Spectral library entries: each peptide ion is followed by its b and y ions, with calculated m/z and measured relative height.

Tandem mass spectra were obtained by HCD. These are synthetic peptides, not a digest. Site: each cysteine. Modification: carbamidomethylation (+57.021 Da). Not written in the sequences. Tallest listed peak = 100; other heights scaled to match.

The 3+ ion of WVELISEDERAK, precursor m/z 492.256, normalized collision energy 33
147.113 / 40 "y1"; 252.150 / 4 "y4^2"; 286.155 / 12 "b2"; 374.185 / 3 "y6^2"; 374.251 / 6 "y3";
415.198 / 8 "b3"; 417.701 / 25 "y7^2"; 474.243 / 23 "y8^2"; 503.294 / 32 "y4"; 528.282 / 5 "b4";
530.785 / 15 "y9^2"; 595.307 / 28 "y10^2"; 618.321 / 32 "y5"; 644.841 / 17 "y11^2"; 747.363 / 27 "y6";
834.395 / 100 "y7"; 947.479 / 30 "y8"; 1060.563 / 7 "y9"

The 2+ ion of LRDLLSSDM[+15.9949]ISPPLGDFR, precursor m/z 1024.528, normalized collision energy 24
175.119 / 11 "y1"; 270.192 / 4 "b2"; 322.187 / 100 "y2"; 385.219 / 7 "b3"; 494.236 / 4 "y4";
501.274 / 4 "y9^2"; 801.425 / 15 "y7"; 900.479 / 37 "b8"; 1148.577 / 18 "y10"; 1160.598 / 4 "b10";
1247.630 / 7 "b11"; 1726.868 / 37 "b16"

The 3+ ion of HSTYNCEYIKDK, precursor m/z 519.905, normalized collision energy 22
147.113 / 35 "y1"; 225.098 / 29 "b2"; 245.108 / 2 "b4^2"; 252.163 / 4 "y4^2"; 262.140 / 25 "y2";
302.130 / 22 "b5^2"; 326.146 / 6 "b3"; 333.695 / 31 "y5^2"; 382.145 / 31 "b6^2"; 390.235 / 29 "y3";
398.216 / 5 "y6^2"; 446.666 / 23 "b7^2"; 478.231 / 41 "y7^2"; 489.209 / 33 "b4"; 503.319 / 60 "y4";
528.198 / 11 "b8^2"; 535.253 / 14 "y8^2"; 584.740 / 2 "b9^2"; 603.252 / 55 "b5"; 616.784 / 7 "y9^2";
666.382 / 100 "y5"; 667.308 / 33 "y10^2"; 706.301 / 74 "b11^2"; 710.824 / 97 "y11^2"; 763.283 / 24 "b6";
795.425 / 34 "y6"; 892.325 / 32 "b7"; 955.455 / 10 "y7"; 1055.389 / 10 "b8"; 1069.498 / 3 "y8";
1168.473 / 7 "b9"

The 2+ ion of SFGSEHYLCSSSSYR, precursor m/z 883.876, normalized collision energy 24
175.119 / 11 "y1"; 292.129 / 12 "b3"; 630.277 / 77 "y10^2"; 645.263 / 56 "b6"; 686.310 / 32 "y6";
694.799 / 16 "y11^2"; 738.315 / 23 "y12^2"; 766.825 / 100 "y13^2"; 808.326 / 44 "b7"; 846.341 / 76 "y7";
921.410 / 44 "b8"; 959.425 / 93 "y8"; 1081.441 / 23 "b9"; 1122.488 / 85 "y9"; 1259.547 / 37 "y10"

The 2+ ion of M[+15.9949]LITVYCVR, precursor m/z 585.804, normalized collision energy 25
175.119 / 3 "y1"; 261.127 / 46 "b2"; 274.187 / 1 "y2"; 348.679 / 1 "y5^2"; 374.211 / 51 "b3";
399.202 / 1 "y6^2"; 434.218 / 6 "y3"; 455.744 / 1 "y7^2"; 475.258 / 4 "b4"; 574.327 / 2 "b5";
597.281 / 28 "y4"; 696.350 / 19 "y5"; 737.390 / 1 "b6"; 797.397 / 100 "y6"; 897.421 / 1 "b7";
910.482 / 57 "y7"; 996.489 / 1 "b8"; 1023.566 / 4 "y8"

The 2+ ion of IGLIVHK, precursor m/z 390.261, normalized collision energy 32
147.113 / 45 "y1"; 171.113 / 31 "b2"; 284.172 / 100 "y2"; 284.197 / 31 "b3"; 305.208 / 5 "y5^2";
333.719 / 7 "y6^2"; 383.240 / 49 "y3"; 496.324 / 35 "y4"; 609.408 / 27 "y5"; 666.430 / 91 "y6"

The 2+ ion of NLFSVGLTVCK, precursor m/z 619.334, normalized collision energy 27
147.113 / 3 "y1"; 228.134 / 40 "b2"; 307.143 / 12 "y2"; 375.203 / 29 "b3"; 388.720 / 1 "y7^2";
406.212 / 6 "y3"; 462.235 / 5 "b4"; 505.771 / 4 "y9^2"; 507.260 / 11 "y4"; 562.313 / 1 "y10^2";
618.325 / 1 "b6"; 620.344 / 5 "y5"; 677.365 / 50 "y6"; 731.409 / 1 "b7"; 776.433 / 20 "y7";
863.466 / 68 "y8"; 1010.534 / 100 "y9"; 1123.618 / 1 "y10"

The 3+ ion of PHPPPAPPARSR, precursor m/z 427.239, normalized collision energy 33
175.119 / 2 "y1"; 235.119 / 76 "b2"; 262.151 / 1 "y2"; 332.172 / 1 "b3"; 342.201 / 18 "y6^2";
377.720 / 5 "y7^2"; 426.246 / 41 "y8^2"; 474.772 / 100 "y9^2"; 523.299 / 71 "y10^2"; 586.342 / 3 "y5";
591.828 / 1 "y11^2"; 683.395 / 12 "y6"; 754.432 / 3 "y7"; 851.485 / 22 "y8"; 948.537 / 4 "y9"

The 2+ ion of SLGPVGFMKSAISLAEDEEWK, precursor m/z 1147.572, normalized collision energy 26
333.192 / 49 "y2"; 454.266 / 10 "b5"; 462.235 / 11 "y3"; 591.277 / 37 "y4"; 706.304 / 16 "y5";
789.396 / 11 "b8"; 835.347 / 18 "y6"; 906.384 / 34 "y7"; 1004.523 / 15 "b10"; 1019.004 / 39 "y18^2";
1047.514 / 100 "y19^2"; 1074.520 / 15 "b20^2"; 1075.560 / 15 "b11"; 1106.500 / 54 "y9"; 1188.645 / 36 "b12";
1219.584 / 13 "y10"; 1377.653 / 44 "y12"; 1459.798 / 13 "b15"

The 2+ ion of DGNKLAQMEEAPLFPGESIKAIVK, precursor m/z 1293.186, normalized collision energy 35
147.113 / 21 "y1"; 287.099 / 16 "b3"; 415.194 / 29 "b4"; 430.302 / 38 "y4"; 528.278 / 70 "b5";
558.397 / 31 "y5"; 599.315 / 58 "b6"; 727.373 / 31 "b7"; 758.513 / 20 "y7"; 858.414 / 18 "b8";
987.456 / 13 "b9"; 1041.630 / 100 "y10"; 1114.057 / 19 "b21^2"; 1116.499 / 17 "b10"; 1170.599 / 12 "b22^2";
1187.536 / 32 "b11"; 1188.699 / 18 "y11"; 1398.836 / 48 "y13"; 1469.873 / 10 "y14"

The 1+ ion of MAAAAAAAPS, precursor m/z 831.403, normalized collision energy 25
203.103 / 5 "y2"; 274.122 / 1 "b3"; 274.140 / 1 "y3"; 345.159 / 6 "b4"; 416.196 / 17 "b5";
487.233 / 38 "b6"; 558.270 / 100 "b7"; 629.308 / 70 "b8"; 726.360 / 2 "b9"

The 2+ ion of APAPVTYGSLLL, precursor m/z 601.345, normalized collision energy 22
132.102 / 30 "y1"; 245.186 / 26 "y2"; 844.420 / 24 "b9"; 957.504 / 100 "b10"; 1070.588 / 38 "b11"

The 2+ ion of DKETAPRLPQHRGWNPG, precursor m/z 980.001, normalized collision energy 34
173.092 / 11 "y2"; 244.129 / 4 "b2"; 287.135 / 7 "y3"; 373.172 / 4 "b3"; 474.219 / 3 "b4";
545.257 / 6 "b5"; 686.337 / 4 "y6"; 707.876 / 15 "y12^2"; 715.387 / 7 "b12^2"; 743.395 / 7 "y13^2";
743.897 / 5 "b13^2"; 793.919 / 31 "y14^2"; 798.410 / 7 "b7"; 823.396 / 5 "y7"; 836.937 / 3 "b14^2";
858.440 / 3 "y15^2"; 893.958 / 15 "b15^2"; 911.495 / 4 "b8"; 922.487 / 100 "y16^2"; 1048.507 / 18 "y9";
1136.606 / 5 "b10"; 1161.591 / 7 "y10"; 1273.665 / 2 "b11"

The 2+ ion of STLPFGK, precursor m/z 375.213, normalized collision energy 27
147.113 / 100 "y1"; 189.087 / 25 "b2"; 204.134 / 24 "y2"; 224.631 / 8 "y4^2"; 281.173 / 4 "y5^2";
351.203 / 15 "y3"; 448.255 / 90 "y4"; 561.340 / 39 "y5"